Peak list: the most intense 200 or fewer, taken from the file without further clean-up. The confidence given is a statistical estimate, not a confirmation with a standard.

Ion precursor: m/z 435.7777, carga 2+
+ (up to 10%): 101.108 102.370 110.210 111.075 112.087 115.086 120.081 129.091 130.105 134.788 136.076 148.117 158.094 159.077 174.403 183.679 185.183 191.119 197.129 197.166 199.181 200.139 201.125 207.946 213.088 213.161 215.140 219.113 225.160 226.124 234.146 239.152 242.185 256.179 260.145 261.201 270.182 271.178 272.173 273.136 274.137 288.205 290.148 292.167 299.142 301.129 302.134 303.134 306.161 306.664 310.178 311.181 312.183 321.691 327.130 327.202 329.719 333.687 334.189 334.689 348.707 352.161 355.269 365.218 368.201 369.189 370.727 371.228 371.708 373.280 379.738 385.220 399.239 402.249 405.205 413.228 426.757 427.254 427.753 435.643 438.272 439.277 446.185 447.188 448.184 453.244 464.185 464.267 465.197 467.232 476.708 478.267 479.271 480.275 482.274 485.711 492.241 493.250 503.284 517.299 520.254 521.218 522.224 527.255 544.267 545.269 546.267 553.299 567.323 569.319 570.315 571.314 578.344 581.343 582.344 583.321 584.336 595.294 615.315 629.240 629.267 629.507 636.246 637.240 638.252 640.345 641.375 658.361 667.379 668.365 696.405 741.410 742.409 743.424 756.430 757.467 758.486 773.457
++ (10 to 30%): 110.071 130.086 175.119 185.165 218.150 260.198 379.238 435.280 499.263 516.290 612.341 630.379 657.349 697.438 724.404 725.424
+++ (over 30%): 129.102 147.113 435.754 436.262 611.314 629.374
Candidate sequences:
- LKINNLR (confidence 0.90)
Calculated monoisotopic mass: 869.5447 Da
Precursor error: -4.4 ppm
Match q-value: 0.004
Source protein: TonB-dependent receptor plug (Celly_2352, F0RGW7)
Peak assignments: 175.119 [y1 +R]; 288.205 [y2 +L]; 402.249 [y3 +N]; 516.290 [y4 +N]; 629.374 [y5 +I]; 757.467 [y6 +K]; 379.238 [y6²⁺]; 242.185 [b2 +LK]; 355.269 [b3 +I]; 158.094 [y1-NH3]; 271.178 [y2-NH3]; 385.220 [y3-NH3]; 499.263 [y4-NH3]; 612.341 [y5-NH3]; 370.727 [y6-NH3²⁺]; 225.160 [b2-NH3]; 101.108 [immonium K]; 112.087 [immonium R-NH3]; 371.228 [y6-NH3²⁺ M+1]; 379.738 [y6²⁺ M+1]; 630.379 [y5 M+1]

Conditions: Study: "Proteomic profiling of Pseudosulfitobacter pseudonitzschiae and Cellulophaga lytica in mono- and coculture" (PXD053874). Species in the dataset: Cellulophaga lytica and Pseudosulfitobacter pseudonitzschiae. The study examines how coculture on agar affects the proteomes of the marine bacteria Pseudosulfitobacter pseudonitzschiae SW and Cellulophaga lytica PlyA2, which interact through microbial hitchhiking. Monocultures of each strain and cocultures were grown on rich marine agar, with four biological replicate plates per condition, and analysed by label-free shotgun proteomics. Experimental condition: material: cells from agar colonies; medium: RMAR agar (1.2% agar). Protease used: trypsin. Recorded with HCD fragmentation (instrument: Orbitrap Exploris 480).